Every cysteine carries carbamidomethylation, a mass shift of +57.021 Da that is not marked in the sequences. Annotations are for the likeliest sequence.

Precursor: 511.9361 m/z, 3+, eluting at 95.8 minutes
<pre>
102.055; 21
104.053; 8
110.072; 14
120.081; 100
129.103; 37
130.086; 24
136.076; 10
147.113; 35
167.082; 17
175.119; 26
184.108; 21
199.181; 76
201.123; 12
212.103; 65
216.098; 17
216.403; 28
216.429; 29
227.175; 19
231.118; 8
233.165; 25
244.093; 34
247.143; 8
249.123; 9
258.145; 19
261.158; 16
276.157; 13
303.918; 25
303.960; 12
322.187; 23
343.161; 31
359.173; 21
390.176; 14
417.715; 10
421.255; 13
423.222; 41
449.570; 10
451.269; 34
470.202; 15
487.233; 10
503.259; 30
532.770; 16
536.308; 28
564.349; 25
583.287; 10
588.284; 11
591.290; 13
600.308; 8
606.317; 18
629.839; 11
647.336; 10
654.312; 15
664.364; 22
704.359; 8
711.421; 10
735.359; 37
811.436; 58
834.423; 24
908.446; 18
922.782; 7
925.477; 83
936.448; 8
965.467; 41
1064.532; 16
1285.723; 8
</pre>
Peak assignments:
- 175.119: y1 +R
- 322.187: y2 +F
- 606.317: y4 +HF
- 735.359: y5 +E
- 834.423: y6 +V
- 417.715: y6^2
- 965.467: y7 +M
- 1064.532: y8 +V
- 532.770: y8^2
- 654.312: y10^2 +NE
- 227.175: b2 +LL
- 359.173: y5-H2O^2
- 588.284: y9-H2O^2
- 199.181: a2
- 343.161: internal NEV
- 102.055: Imm-E
- 104.053: Imm-M
- 110.072: Imm-H
- 120.081: Imm-F
Leading candidate: LLNEVMVEHFFR (confidence 99%)
PTMs: none
Chemical formula: C71H108N18O18S
Calculated mass: 1532.7810 Da
Precursor mass error: +3.6 ppm
Precursor neutral mass: 1532.786 Da

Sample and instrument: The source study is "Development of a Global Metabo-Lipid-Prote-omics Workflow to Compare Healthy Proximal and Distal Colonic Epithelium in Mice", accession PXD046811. The sample originates from Mus musculus. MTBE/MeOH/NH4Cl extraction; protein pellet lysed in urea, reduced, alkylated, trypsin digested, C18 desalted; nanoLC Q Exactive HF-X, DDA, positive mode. Conditions of this sample: genotype: wild type; health: healthy. Proteins were subjected to digestion with trypsin. MS2 spectra: HCD, acquired on Q Exactive HF-X.